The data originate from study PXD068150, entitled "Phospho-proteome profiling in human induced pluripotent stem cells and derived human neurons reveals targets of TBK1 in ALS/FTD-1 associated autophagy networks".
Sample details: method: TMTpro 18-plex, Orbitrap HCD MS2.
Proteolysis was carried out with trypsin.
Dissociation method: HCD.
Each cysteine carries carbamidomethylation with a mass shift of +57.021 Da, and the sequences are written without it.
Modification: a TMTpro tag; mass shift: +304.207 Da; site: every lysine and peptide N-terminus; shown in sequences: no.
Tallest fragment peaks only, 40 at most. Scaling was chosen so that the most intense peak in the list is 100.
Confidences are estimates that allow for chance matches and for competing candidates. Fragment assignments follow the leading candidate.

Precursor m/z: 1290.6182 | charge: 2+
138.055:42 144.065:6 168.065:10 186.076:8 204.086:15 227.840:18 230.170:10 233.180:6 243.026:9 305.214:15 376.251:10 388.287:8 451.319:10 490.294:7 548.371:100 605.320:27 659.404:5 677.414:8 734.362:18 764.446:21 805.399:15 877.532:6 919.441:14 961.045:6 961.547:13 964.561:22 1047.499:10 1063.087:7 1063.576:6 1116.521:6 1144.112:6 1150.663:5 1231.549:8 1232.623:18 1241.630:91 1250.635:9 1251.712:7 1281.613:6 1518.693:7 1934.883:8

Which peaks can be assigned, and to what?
[(451.319, "y1 +K"), (548.371, "y2 +P"), (677.414, "y3 +E"), (764.446, "y4 +S"), (877.532, "y5 +L"), (964.561, "y6 +S"), (1150.663, "y8 +SV"), (1251.712, "y9 +T"), (376.251, "b1 +A"), (490.294, "b2 +N"), (605.320, "b3 +D"), (734.362, "b4 +E"), (805.399, "b5 +A"), (919.441, "b6 +N"), (1047.499, "b7 +Q"), (659.404, "y3-H2O"), (1116.521, "b8-H3PO4"), (1231.549, "b9-H3PO4"), (1518.693, "b12-H3PO4"), (1934.883, "b16-H3PO4"), (1241.630, "precursor-H3PO4 2+"), (1281.613, "precursor-H2O 2+"), (305.214, "cleaved tag")]

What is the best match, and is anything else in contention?
- ANDEANQS[+79.9663]DTSVSLSEPK (prob. 99%)

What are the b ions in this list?
b1, b2, b3, b4, b5, b6 and b7.

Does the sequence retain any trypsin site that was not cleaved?
It has none.